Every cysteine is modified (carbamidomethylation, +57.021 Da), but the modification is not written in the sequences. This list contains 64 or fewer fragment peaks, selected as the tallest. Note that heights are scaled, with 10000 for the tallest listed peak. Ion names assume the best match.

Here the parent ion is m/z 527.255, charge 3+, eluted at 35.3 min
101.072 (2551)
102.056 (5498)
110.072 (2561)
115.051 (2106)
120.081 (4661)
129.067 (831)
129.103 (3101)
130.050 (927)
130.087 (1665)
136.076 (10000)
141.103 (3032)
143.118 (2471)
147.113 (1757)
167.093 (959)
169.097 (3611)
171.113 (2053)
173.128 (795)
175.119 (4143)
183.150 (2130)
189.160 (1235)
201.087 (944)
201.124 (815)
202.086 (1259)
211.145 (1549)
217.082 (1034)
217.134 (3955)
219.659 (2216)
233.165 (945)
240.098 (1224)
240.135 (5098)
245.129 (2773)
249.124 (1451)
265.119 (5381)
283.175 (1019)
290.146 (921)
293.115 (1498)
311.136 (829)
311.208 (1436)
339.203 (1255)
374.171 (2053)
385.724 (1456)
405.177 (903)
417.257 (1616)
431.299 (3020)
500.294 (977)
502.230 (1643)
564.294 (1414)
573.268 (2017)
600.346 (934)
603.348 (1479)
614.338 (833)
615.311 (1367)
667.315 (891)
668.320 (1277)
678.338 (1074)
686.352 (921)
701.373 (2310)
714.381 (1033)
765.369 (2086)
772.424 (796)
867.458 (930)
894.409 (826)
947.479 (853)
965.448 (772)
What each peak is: 101.072 = Q immonium, 102.056 = E immonium, 120.081 = F immonium, 175.119 = y1, 183.150 = a2, 211.145 = b2, 417.257 = y2, 500.294 = y3-CH4SO, 564.294 = y3, 614.338 = y4-CH4SO, 615.311 = b5, 678.338 = y4, 686.352 = b6, 701.373 = y5-CH4SO, 765.369 = y5, 894.409 = y6, 965.448 = y7
Peptide call: LPFEQAESNM[Oxidation]K[GG]R (prob. 0.99)
Matched intensity: 28% | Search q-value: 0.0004 | Source protein: Vacuolar protein sorting-associated protein 11 homolog (VPS11, Q9H270) | Position in protein: 536-547 | Organism: Homo sapiens | Neutral mass: 1578.743 Da | Stretches of unproven order: L1-P2, F3-Q5

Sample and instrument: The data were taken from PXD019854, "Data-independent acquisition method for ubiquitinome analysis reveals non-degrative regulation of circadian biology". The sample analysed here came from Homo sapiens. Sample details: strain: U2OS; material: cells; treatment: MG132 (proteasome inhibitor); dose: 10 µM; time: 4 h; medium: DMEM with 10% fetal bovine serum; extract: diGly (K-ε-GG) antibody enrichment; fraction: pool P1. Cleaved with trypsin. Spectra were acquired by HCD fragmentation; the instrument was Q Exactive.